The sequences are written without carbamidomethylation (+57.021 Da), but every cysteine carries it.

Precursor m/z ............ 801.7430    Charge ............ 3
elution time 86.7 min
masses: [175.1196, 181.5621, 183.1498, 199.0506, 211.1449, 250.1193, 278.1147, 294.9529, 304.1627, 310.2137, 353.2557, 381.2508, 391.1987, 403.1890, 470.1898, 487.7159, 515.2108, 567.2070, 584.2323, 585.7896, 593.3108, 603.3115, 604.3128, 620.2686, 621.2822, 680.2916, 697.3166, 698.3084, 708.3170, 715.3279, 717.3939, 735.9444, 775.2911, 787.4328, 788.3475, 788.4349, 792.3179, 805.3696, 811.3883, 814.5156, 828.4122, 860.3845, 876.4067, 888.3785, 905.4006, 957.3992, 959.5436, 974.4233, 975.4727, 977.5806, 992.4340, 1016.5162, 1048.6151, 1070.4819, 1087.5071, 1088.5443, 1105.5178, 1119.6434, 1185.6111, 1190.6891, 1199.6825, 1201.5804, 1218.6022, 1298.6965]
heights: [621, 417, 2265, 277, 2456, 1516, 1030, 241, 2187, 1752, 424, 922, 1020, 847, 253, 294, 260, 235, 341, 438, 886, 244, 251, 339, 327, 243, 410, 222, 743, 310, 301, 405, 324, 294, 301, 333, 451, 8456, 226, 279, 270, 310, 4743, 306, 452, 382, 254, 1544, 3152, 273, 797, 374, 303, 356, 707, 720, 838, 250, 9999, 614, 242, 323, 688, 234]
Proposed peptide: NYINDN(deam)GLSLIPLVAPSTTDER
Assignment confidence: fairly confident
Elemental formula: C104H167N27O38; Precursor mass error: +4.4 ppm; Matched intensity: 82%; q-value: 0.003; Taxon: Saccharomyces cerevisiae; Stretches of unproven order: N1-Y2, N4-D5, N6-G7, P12-L13, T18-D20
Annotation:
y11: 1185.6111
y7: 805.3696
y8: 876.4067
y9: 975.4727
internal IP: 211.1449
internal IP-CO: 183.1498
y2: 304.1627
internal PLV: 310.2137
b9-H2O: 974.4233
a2: 250.1193
b2: 278.1147
b3: 391.1987
internal PLVA: 381.2508
y11²⁺: 593.3108
y7²⁺: 403.1890
b10: 1105.5178
b9: 992.4340
y6: 708.3170
b10-H2O: 1087.5071
b11: 1218.6022
y1: 175.1196
b8: 905.4006
b7: 792.3179
b5: 620.2686
y5: 621.2822
b7-NH3: 775.2911
b11-NH3: 1201.5804
b8-NH3: 888.3785
y7-NH3: 788.3475
y12: 1298.6965

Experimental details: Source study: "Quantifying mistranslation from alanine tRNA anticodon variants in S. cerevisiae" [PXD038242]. The sample material stems from Saccharomyces cerevisiae. Conditions of this sample: material: cells; medium: medium lacking leucine and uracil. Digested with trypsin. Fragmentation: HCD; instrument: Orbitrap Eclipse.